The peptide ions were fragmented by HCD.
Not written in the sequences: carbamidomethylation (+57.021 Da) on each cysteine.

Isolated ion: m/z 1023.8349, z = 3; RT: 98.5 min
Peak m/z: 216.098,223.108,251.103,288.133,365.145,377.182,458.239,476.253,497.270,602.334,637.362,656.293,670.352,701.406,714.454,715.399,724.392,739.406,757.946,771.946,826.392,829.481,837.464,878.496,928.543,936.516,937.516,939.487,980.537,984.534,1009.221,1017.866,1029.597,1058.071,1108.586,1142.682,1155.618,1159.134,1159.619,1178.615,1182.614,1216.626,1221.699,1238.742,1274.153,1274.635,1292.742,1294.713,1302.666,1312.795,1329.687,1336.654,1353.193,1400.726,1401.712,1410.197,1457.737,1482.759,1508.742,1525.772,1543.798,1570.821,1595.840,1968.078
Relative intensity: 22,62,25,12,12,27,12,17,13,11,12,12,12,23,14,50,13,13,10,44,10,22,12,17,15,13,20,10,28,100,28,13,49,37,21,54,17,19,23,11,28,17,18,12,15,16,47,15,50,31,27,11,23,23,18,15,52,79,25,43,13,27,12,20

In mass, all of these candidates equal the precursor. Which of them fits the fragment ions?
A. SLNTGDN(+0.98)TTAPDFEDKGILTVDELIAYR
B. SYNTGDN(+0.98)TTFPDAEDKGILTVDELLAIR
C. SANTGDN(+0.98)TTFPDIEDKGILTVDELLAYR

Answer B: SYNTGDN(+0.98)TTFPDAEDKGILTVDELLAIR. Matching the b and y ions to the spectrum gives 0 for A, 19 for B and 0 for C.

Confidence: 99%
Assigned peaks: 984.534 -> y18++, 223.108 -> a2, 1142.682 -> y10, 1302.666 -> y24++, 1029.597 -> y9, 1058.071 -> y19++, 1312.795 -> y12, 251.103 -> b2, 1353.193 -> y25++, 829.481 -> y7, 216.098 -> internal NT, 1108.586 -> y20++, 1968.078 -> y18, 1159.134 -> y21++, 1401.712 -> y26-NH3++, 1216.626 -> y22++, 878.496 -> y16++, 928.543 -> y8, 1410.197 -> y26++, 1274.153 -> y23++, 714.454 -> y6, 1238.742 -> y11-NH3, 656.293 -> internal PDAEDK, 365.145 -> b3